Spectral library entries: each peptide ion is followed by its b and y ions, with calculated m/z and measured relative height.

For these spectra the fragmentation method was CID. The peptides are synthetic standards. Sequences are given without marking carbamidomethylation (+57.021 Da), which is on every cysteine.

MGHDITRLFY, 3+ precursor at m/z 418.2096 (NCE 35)
182.0812 / 35 <y1>
277.6232 / 4 <b5++>
326.1281 / 2 <b3>
328.1471 / 2 <b6++>
329.1496 / 8 <y2>
406.1976 / 7 <b7++>
406.7369 / 7 <y6++>
441.1551 / 8 <b4>
442.2336 / 5 <y3>
462.7396 / 38 <b8++>
464.2504 / 2 <y7++>
536.2739 / 100 <b9++>
554.2391 / 1 <b5>
561.2905 / 64 <y9++>
598.3348 / 4 <y4>
655.2868 / 1 <b6>
699.3824 / 13 <y5>
812.4665 / 1 <y6>
924.4720 / 2 <b8>
927.4935 / 1 <y7>

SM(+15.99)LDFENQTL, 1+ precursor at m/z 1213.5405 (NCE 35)
463.1857 / 6 <b4>
475.2511 / 3 <y4>
604.2937 / 6 <y5>
610.2542 / 11 <b5>
739.2967 / 43 <b6>
751.3621 / 16 <y6>
853.3397 / 32 <b7>
866.3890 / 8 <y7>
979.4731 / 19 <y8>
981.3982 / 98 <b8>
1082.4459 / 100 <b9>

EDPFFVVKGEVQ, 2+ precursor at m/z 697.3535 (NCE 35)
245.0768 / 2 <b2>
246.1448 / 6 <y2>
342.1296 / 1 <b3>
379.7240 / 3 <y7++>
432.2089 / 6 <y4>
489.1980 / 6 <b4>
526.7924 / 24 <y9++>
560.3038 / 32 <y5>
574.7848 / 7 <b10++>
575.3188 / 100 <y10++>
624.3190 / 6 <b11++>
632.8323 / 4 <y11++>
636.2664 / 21 <b5>
659.3723 / 54 <y6>
735.3348 / 22 <b6>
758.4407 / 38 <y7>
834.4033 / 24 <b7>
905.5091 / 24 <y8>
962.4982 / 8 <b8>
1052.5775 / 3 <y9>
1148.5623 / 11 <b10>
1149.6302 / 11 <y10>
1247.6306 / 22 <b11>

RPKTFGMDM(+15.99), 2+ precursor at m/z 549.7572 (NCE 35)
166.0532 / 13 <y1>
242.1555 / 2 <b4++>
254.1611 / 25 <b2>
281.0802 / 10 <y2>
382.2561 / 7 <b3>
409.7207 / 2 <b7++>
412.1207 / 3 <y3>
423.1802 / 3 <y7++>
467.2342 / 100 <b8++>
469.1421 / 5 <y4>
483.3038 / 5 <b4>
616.2106 / 6 <y5>
630.3722 / 8 <b5>
687.3937 / 6 <b6>
717.2582 / 5 <y6>
818.4341 / 17 <b7>
845.3532 / 26 <y7>
933.4611 / 50 <b8>
942.4059 / 4 <y8>

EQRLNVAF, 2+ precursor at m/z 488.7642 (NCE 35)
166.0863 / 44 <y1>
237.1234 / 33 <y2>
336.1918 / 2 <y3>
370.7061 / 14 <b6++>
406.2247 / 100 <b7++>
450.2347 / 5 <y4>
527.2936 / 2 <b4>
641.3365 / 7 <b5>
719.4199 / 2 <y6>
740.4050 / 23 <b6>
811.4421 / 30 <b7>
847.4785 / 7 <y7>

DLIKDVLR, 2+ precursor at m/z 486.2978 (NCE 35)
175.1190 / 8 <y1>
229.1183 / 39 <b2>
288.2030 / 4 <y2>
315.7003 / 14 <y5++>
342.2024 / 8 <b3>
342.7000 / 1 <b6++>
372.2423 / 40 <y6++>
387.2714 / 34 <y3>
428.7844 / 46 <y7++>
470.2973 / 2 <b4>
502.2984 / 71 <y4>
585.3243 / 15 <b5>
630.3933 / 100 <y5>
684.3926 / 2 <b6>
743.4774 / 32 <y6>
797.4767 / 4 <b7>

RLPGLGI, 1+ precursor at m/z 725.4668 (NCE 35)
270.1924 / 43 <b2>
302.2074 / 5 <y3>
359.2289 / 2 <y4>
367.2452 / 2 <b3>
424.2667 / 12 <b4>
456.2816 / 100 <y5>
537.3508 / 21 <b5>
569.3657 / 72 <y6>
594.3722 / 48 <b6>

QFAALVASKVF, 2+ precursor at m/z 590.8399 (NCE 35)
265.1547 / 6 <y2>
276.1343 / 1 <b2>
347.1714 / 2 <b3>
393.2496 / 4 <y3>
418.2085 / 1 <b4>
458.7662 / 23 <b9++>
480.2816 / 7 <y4>
508.3004 / 100 <b10++>
531.2925 / 4 <b5>
551.3188 / 13 <y5>
630.3610 / 9 <b6>
650.3872 / 9 <y6>
701.3981 / 4 <b7>
763.4713 / 4 <y7>
788.4301 / 5 <b8>
834.5084 / 2 <y8>
905.5455 / 3 <y9>
916.5251 / 22 <b9>
1015.5935 / 27 <b10>

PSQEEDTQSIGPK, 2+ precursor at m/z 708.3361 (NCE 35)
244.1656 / 7 <y2>
301.1870 / 46 <y3>
313.1506 / 13 <b3>
414.2711 / 16 <y4>
442.1932 / 28 <b4>
487.7431 / 2 <y9++>
501.3031 / 36 <y5>
571.2358 / 25 <b5>
616.2937 / 22 <y11++>
629.3617 / 25 <y6>
659.8097 / 11 <y12++>
686.2628 / 53 <b6>
730.4094 / 70 <y7>
787.3104 / 4 <b7>
845.4363 / 84 <y8>
915.3690 / 13 <b8>
974.4789 / 100 <y9>
1002.4011 / 6 <b9>
1103.5215 / 78 <y10>
1115.4851 / 10 <b10>
1172.5066 / 4 <b11>
1231.5801 / 15 <y11>
1318.6121 / 23 <y12>

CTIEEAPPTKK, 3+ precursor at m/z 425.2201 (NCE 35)
237.1577 / 3 <y4++>
262.0856 / 5 <b2>
285.6841 / 100 <y5++>
321.2027 / 54 <y6++>
375.1697 / 3 <b3>
385.7240 / 8 <y7++>
450.2453 / 11 <y8++>
473.3082 / 49 <y4>
504.2122 / 8 <b4>
506.7873 / 51 <y9++>
557.3112 / 8 <y10++>
570.3610 / 54 <y5>
633.2549 / 38 <b5>
641.3981 / 5 <y6>
704.2920 / 19 <b6>

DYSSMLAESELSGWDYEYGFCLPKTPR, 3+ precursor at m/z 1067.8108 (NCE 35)
356.2292 / 3 <y6++>
373.2194 / 2 <y3>
436.2446 / 3 <y7++>
501.3144 / 2 <y4>
509.7787 / 2 <y8++>
538.2895 / 3 <y9++>
584.2021 / 7 <b5>
598.3671 / 4 <y5>
619.8212 / 3 <y10++>
684.3425 / 5 <y11++>
697.2861 / 7 <b6>
711.4512 / 3 <y6>
765.8741 / 2 <y12++>
768.3232 / 11 <b7>
823.3876 / 19 <y13++>
871.4818 / 8 <y7>
897.3658 / 10 <b8>
916.4272 / 18 <y14++>
944.9380 / 88 <y15++>
984.3979 / 7 <b9>
988.4540 / 79 <y16++>
1044.9960 / 57 <y17++>
1075.5717 / 2 <y9>
1109.5173 / 31 <y18++>
1113.4404 / 4 <b10>
1153.0333 / 85 <y19++>
1217.5547 / 83 <y20++>
1226.5245 / 17 <b11>
1238.6350 / 5 <y10>
1253.0732 / 100 <y21++>
1309.6152 / 71 <y22++>
1313.5565 / 25 <b12>
1367.6776 / 5 <y11>
1370.5780 / 2 <b13>
1375.1355 / 13 <y23++>
1415.1066 / 5 <b24++>
1418.6515 / 21 <y24++>
1462.1675 / 27 <y25++>
1465.6304 / 6 <b25++>
1514.1567 / 3 <b26++>
1530.7410 / 4 <y12>
1556.6573 / 3 <b14>
1645.7679 / 2 <y13>
1671.6843 / 3 <b15>